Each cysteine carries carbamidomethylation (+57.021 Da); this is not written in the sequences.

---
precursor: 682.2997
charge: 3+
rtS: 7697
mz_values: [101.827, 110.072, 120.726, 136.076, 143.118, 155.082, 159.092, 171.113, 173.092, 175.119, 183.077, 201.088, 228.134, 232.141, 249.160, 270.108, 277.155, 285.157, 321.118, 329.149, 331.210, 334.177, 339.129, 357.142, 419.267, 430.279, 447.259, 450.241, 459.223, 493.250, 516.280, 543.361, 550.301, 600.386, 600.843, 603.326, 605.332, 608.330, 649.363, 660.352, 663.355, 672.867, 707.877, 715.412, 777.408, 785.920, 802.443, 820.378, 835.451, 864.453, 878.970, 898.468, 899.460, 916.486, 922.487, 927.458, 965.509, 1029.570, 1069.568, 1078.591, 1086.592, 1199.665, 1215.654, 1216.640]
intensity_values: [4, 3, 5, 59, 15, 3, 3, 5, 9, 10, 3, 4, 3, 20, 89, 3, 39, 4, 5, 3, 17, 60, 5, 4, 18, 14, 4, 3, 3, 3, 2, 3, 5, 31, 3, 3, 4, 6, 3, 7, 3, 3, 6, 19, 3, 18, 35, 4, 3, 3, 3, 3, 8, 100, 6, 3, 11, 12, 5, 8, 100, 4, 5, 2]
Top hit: WEALHAMECPCGPSLMR, probability 0.90
Modifications: only the fixed ones
Chemical formula: C86H133N25O25S4
Error: -0.7 ppm
Explained intensity: 4%
Marked peaks:
y1	175.12
y5	603.33
y6	660.35
y7	820.38
y8 2+	459.22
H immonium	110.07
W immonium	159.09
Another precursor seems to contribute: EASSVGVAQHLTNTVFIDR (3+, m/z 682.02): b2 201.09, y4 550.30, y5 649.36, y7 864.45, y8 965.51, y9 1078.59, y10 1215.65

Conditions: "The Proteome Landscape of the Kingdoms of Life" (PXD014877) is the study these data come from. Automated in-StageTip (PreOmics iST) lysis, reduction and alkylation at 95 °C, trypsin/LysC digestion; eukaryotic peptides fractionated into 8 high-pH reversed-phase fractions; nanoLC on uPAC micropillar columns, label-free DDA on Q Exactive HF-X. Experimental condition: organism: Gallus gallus; fraction: high-pH fraction 7. Proteolysis was carried out with trypsin. The fragmentation method was HCD.